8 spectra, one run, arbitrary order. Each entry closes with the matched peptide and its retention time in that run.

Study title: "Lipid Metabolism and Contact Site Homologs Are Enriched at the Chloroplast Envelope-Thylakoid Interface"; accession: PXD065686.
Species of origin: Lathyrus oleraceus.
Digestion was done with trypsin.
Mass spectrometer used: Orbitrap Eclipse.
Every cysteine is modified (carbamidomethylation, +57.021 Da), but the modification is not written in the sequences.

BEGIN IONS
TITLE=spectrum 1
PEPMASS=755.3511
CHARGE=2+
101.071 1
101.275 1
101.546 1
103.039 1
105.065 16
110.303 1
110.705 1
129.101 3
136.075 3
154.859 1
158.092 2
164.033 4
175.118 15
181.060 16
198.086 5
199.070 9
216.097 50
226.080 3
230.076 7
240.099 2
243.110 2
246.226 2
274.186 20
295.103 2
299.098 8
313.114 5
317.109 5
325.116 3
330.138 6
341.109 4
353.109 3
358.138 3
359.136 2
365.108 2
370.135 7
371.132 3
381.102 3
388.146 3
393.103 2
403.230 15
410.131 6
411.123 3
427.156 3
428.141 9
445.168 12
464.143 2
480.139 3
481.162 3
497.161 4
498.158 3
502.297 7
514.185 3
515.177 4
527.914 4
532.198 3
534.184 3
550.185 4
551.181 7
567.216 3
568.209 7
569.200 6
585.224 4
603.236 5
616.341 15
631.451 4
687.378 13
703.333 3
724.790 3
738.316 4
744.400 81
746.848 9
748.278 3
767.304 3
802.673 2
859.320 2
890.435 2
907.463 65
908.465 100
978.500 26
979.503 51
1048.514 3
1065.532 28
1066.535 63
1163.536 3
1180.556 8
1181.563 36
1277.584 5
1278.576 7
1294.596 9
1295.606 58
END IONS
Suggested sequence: SQNDSAYGANVEVR
How sure: 99%
Labelled peaks: {"101.07": "Q immonium", "136.08": "Y immonium", "158.09": "y1-NH3", "175.12": "y1", "198.09": "b2-H2O", "199.07": "b2-NH3", "216.10": "b2", "230.08": "int(ND)", "243.11": "int(QN)", "274.19": "y2", "299.10": "int(NDS-H2O)", "313.11": "b3-NH3", "317.11": "int(NDS)", "330.14": "b3", "358.14": "int(QND)", "388.15": "int(NDSA)", "403.23": "y3", "427.16": "b4-H2O", "428.14": "b4-NH3", "445.17": "b4", "502.30": "y4", "514.19": "b5-H2O", "515.18": "b5-NH3", "532.20": "b5", "585.22": "b6-H2O", "603.24": "b6", "616.34": "y5", "687.38": "y6", "744.40": "y7", "890.44": "y8-NH3", "907.46": "y8", "978.50": "y9", "1048.51": "y10-NH3", "1065.53": "y10", "1163.54": "y11-NH3", "1180.56": "y11", "1277.58": "y12-NH3", "1294.60": "y12"}
RT (min): 31.9

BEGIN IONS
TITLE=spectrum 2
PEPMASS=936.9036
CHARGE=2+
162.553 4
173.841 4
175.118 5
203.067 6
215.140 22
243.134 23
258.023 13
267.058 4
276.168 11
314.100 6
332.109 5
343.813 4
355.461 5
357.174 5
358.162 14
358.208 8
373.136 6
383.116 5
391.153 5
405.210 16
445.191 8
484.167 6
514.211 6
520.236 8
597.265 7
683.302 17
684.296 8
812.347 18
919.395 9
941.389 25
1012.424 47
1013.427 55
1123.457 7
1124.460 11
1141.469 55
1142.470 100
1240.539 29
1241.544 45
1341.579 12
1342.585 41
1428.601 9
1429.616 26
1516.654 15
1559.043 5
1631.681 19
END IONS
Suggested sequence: IEDSSTVEAEEYDETR
How sure: 99%
Labelled peaks: {"175.12": "y1", "203.07": "int(DS)", "215.14": "a2", "243.13": "b2", "276.17": "y2", "314.10": "int(EDS-H2O)", "332.11": "int(EDS)", "358.16": "b3", "405.21": "y3", "445.19": "b4", "514.21": "b5-H2O", "520.24": "y4", "683.30": "y5", "812.35": "y6", "941.39": "y7", "1012.42": "y8", "1013.43": "y8 M+1", "1123.46": "y9-H2O", "1141.47": "y9", "1240.54": "y10", "1341.58": "y11", "1428.60": "y12"}
RT (min): 42.5

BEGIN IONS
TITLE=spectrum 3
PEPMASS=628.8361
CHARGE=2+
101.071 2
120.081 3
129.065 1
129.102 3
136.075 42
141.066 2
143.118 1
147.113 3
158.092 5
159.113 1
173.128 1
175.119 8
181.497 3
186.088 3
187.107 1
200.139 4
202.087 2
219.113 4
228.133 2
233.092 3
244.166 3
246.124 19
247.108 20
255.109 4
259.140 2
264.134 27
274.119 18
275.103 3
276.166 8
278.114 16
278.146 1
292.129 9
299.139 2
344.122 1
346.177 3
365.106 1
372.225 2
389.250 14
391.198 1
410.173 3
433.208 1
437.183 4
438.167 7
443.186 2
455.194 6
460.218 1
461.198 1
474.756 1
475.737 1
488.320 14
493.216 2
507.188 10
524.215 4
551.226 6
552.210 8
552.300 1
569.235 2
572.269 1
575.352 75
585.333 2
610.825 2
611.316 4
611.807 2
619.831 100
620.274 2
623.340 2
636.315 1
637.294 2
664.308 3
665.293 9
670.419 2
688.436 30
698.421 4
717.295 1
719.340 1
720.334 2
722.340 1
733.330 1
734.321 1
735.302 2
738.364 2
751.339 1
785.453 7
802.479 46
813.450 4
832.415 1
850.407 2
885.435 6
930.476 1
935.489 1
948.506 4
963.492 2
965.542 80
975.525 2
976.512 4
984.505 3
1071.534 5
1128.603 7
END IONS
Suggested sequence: QYYNISVLTR
How sure: 99%
Labelled peaks: {"101.07": "a1", "136.08": "Y immonium", "158.09": "y1-NH3", "159.11": "int(SV-CO)", "175.12": "y1", "187.11": "int(SV)", "200.14": "int(NI-CO)", "228.13": "int(NI)", "259.14": "y2-NH3", "264.13": "a2", "274.12": "b2-H2O", "275.10": "b2-NH3", "276.17": "y2", "278.11": "int(YN)", "292.13": "b2", "372.23": "y3-NH3", "389.25": "y3", "391.20": "int(YNI)", "437.18": "b3-H2O", "438.17": "b3-NH3", "455.19": "b3", "488.32": "y4", "551.23": "b4-H2O", "552.21": "b4-NH3", "569.24": "b4", "575.35": "y5", "619.83": "parent-H2O^2", "664.31": "b5-H2O", "665.29": "b5-NH3", "670.42": "y6-H2O", "688.44": "y6", "751.34": "b6-H2O", "785.45": "y7-NH3", "802.48": "y7", "850.41": "b7-H2O", "948.51": "y8-NH3", "963.49": "b8-H2O", "965.54": "y8", "1128.60": "y9"}
RT (min): 69.1

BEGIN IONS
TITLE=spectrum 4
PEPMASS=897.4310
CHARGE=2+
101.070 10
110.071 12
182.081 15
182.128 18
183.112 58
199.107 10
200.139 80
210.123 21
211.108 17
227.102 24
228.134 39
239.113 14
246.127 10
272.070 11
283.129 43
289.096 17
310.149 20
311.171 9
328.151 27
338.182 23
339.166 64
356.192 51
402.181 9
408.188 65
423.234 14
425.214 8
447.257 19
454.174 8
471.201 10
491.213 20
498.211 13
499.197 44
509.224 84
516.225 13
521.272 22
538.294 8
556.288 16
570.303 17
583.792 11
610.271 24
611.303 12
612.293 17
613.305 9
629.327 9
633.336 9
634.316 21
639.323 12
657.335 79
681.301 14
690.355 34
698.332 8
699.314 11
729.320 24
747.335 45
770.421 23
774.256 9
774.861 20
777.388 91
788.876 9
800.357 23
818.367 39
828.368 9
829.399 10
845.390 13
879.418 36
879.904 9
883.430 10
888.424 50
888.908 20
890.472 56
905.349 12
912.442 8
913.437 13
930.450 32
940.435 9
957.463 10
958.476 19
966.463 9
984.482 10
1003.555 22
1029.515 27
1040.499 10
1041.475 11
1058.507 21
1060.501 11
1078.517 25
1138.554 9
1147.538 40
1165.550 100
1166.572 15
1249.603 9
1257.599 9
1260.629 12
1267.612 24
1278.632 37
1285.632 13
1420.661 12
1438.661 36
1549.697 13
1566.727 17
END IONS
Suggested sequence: QVQCISFIAHTPETY
How sure: 99%
Labelled peaks: {"101.07": "a1", "110.07": "H immonium", "182.08": "y1", "199.11": "int(TP)", "200.14": "a2", "210.12": "b2-H2O", "211.11": "b2-NH3", "227.10": "int(PE)", "228.13": "b2", "239.11": "int(HT)", "283.13": "y2", "289.10": "int(QC)", "310.15": "int(AHT)", "328.15": "int(TPE)", "338.18": "b3-H2O", "339.17": "b3-NH3", "356.19": "b3", "402.18": "int(QCI)", "423.23": "int(IAHT)", "491.21": "y4-H2O", "498.21": "b4-H2O", "499.20": "b4-NH3", "509.22": "y4", "516.23": "b4", "583.79": "b10-H2O^2", "610.27": "y5", "634.32": "b11-H2O^2", "698.33": "b6-H2O", "699.31": "b6-NH3", "729.32": "y6-H2O", "747.34": "y6", "774.86": "y13-H2O^2", "800.36": "y7-H2O", "818.37": "y7", "845.39": "b7-H2O", "888.42": "parent-H2O^2", "888.91": "parent-NH3^2", "913.44": "y8-H2O", "958.48": "b8-H2O", "1029.52": "b9-H2O", "1060.50": "y9-H2O", "1078.52": "y9", "1147.54": "y10-H2O", "1165.55": "y10", "1166.57": "b10-H2O", "1260.63": "y11-H2O", "1267.61": "b11-H2O", "1278.63": "y11", "1285.63": "b11", "1420.66": "y12-H2O", "1438.66": "y12", "1549.70": "y13-NH3", "1566.73": "y13"}
RT (min): 75.9

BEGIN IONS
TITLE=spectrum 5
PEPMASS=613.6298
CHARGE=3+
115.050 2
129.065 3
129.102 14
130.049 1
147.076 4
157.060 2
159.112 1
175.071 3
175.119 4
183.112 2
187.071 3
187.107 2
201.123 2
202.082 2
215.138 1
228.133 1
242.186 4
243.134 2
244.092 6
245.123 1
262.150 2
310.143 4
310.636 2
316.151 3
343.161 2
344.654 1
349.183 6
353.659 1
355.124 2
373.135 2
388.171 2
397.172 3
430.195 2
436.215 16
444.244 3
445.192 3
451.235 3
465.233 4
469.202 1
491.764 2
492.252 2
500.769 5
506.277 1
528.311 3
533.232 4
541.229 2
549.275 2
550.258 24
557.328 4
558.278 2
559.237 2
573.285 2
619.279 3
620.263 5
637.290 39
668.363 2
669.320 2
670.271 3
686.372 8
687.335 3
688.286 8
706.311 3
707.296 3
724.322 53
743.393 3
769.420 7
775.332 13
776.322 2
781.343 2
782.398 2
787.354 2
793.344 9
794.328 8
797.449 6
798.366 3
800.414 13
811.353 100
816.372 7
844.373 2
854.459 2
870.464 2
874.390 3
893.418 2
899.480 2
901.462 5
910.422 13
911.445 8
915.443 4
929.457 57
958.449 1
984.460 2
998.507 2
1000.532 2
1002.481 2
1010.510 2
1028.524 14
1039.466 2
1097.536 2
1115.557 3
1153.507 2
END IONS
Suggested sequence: LKSDLEGGEVSSSNSSSR
How sure: 90%
Alternatives: KLSDLEGGEVSSSNSSSR 5%
These differ by one swap of neighbours.
Labelled peaks, taking the likeliest candidate: {"115.05": "int(GG)", "147.08": "int(SS-CO)", "157.06": "int(SS-H2O)", "159.11": "int(VS-CO)", "175.07": "int(SS)", "175.12": "y1", "187.07": "int(EG)", "187.11": "int(VS)", "202.08": "int(SN)", "215.14": "int(LE-CO)", "242.19": "b2", "243.13": "int(LE)", "244.09": "int(EGG)", "245.12": "y2-NH3", "262.15": "y2", "310.14": "y6-H2O^2", "310.64": "y6-NH3^2", "316.15": "int(SDL)", "343.16": "int(GGEV)", "349.18": "y3", "353.66": "y7-H2O^2", "373.14": "int(EGGE)", "397.17": "y8-H2O^2", "436.22": "y4", "444.24": "b4", "445.19": "int(SDLE)", "465.23": "b9^2", "533.23": "y5-NH3", "549.28": "b11-H2O^2", "550.26": "y5", "557.33": "b5", "558.28": "b11^2", "619.28": "y6-H2O", "620.26": "y6-NH3", "637.29": "y6", "668.36": "b6-H2O", "686.37": "b6", "706.31": "y7-H2O", "707.30": "y7-NH3", "724.32": "y7", "743.39": "b7", "782.40": "b8-H2O", "793.34": "y8-H2O", "794.33": "y8-NH3", "800.41": "b8", "811.35": "y8", "901.46": "a9", "910.42": "y9", "911.45": "b9-H2O", "929.46": "b9", "1000.53": "a10", "1010.51": "b10-H2O", "1028.52": "b10", "1039.47": "y10", "1115.56": "b11", "1153.51": "y12"}
RT (min): 19.4

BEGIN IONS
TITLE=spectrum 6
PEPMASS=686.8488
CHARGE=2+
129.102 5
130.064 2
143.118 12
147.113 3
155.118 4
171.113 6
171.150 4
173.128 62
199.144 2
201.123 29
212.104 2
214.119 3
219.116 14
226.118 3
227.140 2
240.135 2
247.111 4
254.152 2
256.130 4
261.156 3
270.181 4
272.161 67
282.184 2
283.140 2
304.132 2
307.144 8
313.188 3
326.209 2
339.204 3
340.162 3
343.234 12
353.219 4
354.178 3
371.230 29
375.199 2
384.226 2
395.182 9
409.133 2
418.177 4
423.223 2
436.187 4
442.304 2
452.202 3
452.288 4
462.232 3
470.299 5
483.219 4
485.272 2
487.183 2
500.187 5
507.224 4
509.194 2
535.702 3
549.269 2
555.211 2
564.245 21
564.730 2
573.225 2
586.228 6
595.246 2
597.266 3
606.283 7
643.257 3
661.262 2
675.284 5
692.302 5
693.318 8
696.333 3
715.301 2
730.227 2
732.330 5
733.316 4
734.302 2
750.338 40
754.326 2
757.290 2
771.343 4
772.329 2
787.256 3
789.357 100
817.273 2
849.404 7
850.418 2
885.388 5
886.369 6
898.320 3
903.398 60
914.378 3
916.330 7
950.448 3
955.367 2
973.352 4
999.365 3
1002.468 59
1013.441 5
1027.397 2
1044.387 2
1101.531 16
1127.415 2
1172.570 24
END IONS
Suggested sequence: SIAVVNPQGAECK
How sure: 99%
Labelled peaks: {"129.10": "y1-H2O", "143.12": "int(AV-CO)", "147.11": "y1", "171.11": "int(AV)", "171.15": "int(VV-CO)", "173.13": "a2", "199.14": "int(VV)", "201.12": "b2", "212.10": "int(NP)", "214.12": "int(VN)", "226.12": "int(PQ)", "254.15": "b3-H2O", "270.18": "int(AVV)", "272.16": "b3", "283.14": "int(PQG)", "307.14": "y2", "313.19": "int(VVN)", "340.16": "int(NPQ)", "343.23": "a4", "353.22": "b4-H2O", "354.18": "int(PQGA)", "371.23": "b4", "384.23": "int(AVVN)", "395.18": "y7^2", "418.18": "y3-H2O", "436.19": "y3", "442.30": "a5", "452.20": "y8^2", "452.29": "b5-H2O", "470.30": "b5", "483.22": "int(PQGAE)", "507.22": "y4", "564.25": "y5", "692.30": "y6", "771.34": "y7-H2O", "772.33": "y7-NH3", "789.36": "y7", "885.39": "y8-H2O", "886.37": "y8-NH3", "903.40": "y8", "1002.47": "y9", "1101.53": "y10", "1172.57": "y11"}
RT (min): 35.3

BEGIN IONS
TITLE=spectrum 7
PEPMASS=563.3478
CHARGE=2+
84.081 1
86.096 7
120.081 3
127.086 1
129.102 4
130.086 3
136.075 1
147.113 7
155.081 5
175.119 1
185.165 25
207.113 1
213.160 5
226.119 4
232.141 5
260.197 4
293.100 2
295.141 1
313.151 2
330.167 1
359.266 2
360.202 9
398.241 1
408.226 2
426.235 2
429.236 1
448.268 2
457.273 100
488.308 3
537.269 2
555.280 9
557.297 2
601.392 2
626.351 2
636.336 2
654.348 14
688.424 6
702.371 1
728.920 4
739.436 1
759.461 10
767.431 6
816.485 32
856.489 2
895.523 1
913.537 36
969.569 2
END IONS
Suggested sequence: VIPGASLEVIK
How sure: 99%
Labelled peaks: {"84.08": "K-NH3 immonium", "86.10": "L/I immonium", "127.09": "int(PG-CO)", "129.10": "y1-H2O", "130.09": "y1-NH3", "147.11": "y1", "155.08": "int(PG)", "185.17": "a2", "213.16": "b2", "226.12": "int(PGA)", "260.20": "y2", "313.15": "int(PGAS)", "330.17": "int(SLE)", "359.27": "y3", "426.24": "int(PGASL)", "429.24": "int(SLEV)", "448.27": "y9-H2O^2", "457.27": "y9^2", "488.31": "y4", "555.28": "int(PGASLE)", "601.39": "y5", "688.42": "y6", "739.44": "a8", "759.46": "y7", "767.43": "b8", "816.49": "y8", "895.52": "y9-H2O", "913.54": "y9"}
RT (min): 67.0

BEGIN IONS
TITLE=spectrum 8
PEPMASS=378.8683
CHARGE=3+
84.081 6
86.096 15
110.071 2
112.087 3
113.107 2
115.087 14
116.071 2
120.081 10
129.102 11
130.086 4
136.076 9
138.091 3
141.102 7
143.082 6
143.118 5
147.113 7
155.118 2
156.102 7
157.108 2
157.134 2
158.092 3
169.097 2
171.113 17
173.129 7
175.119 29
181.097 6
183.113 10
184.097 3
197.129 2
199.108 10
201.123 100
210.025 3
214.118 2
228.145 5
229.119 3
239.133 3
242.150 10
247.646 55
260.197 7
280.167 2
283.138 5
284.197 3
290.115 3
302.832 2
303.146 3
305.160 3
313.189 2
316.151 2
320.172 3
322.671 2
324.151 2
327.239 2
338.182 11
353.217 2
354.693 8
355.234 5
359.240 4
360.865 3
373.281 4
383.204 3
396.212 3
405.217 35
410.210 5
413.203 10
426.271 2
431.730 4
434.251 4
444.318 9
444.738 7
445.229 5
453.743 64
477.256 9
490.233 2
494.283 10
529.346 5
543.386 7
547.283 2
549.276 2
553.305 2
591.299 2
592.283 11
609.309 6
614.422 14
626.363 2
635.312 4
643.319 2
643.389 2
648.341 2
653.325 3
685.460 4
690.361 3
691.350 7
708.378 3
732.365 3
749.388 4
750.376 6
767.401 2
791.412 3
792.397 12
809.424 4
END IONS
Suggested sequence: DLPTVDYRR
How sure: 99%
Labelled peaks: {"86.10": "L/I immonium", "112.09": "R-NH3 immonium", "136.08": "Y immonium", "157.11": "y1-H2O", "158.09": "y1-NH3", "171.11": "int(PT-CO)", "175.12": "y1", "181.10": "int(PT-H2O)", "199.11": "int(PT)", "201.12": "a2", "229.12": "b2", "239.13": "y3-NH3^2", "247.65": "y3^2", "302.83": "y7^3", "305.16": "y4^2", "316.15": "int(TVD)", "320.17": "int(YR)", "354.69": "y5^2", "396.21": "y6-H2O^2", "405.22": "y6^2", "413.20": "int(PTVD)", "444.74": "y7-H2O^2", "445.23": "y7-NH3^2", "453.74": "y7^2", "477.26": "y3-NH3", "494.28": "y3", "591.30": "y4-H2O", "592.28": "y4-NH3", "609.31": "y4", "691.35": "y5-NH3", "708.38": "y5", "732.37": "int(PTVDYR)", "791.41": "y6-H2O", "792.40": "y6-NH3", "809.42": "y6"}
RT (min): 37.3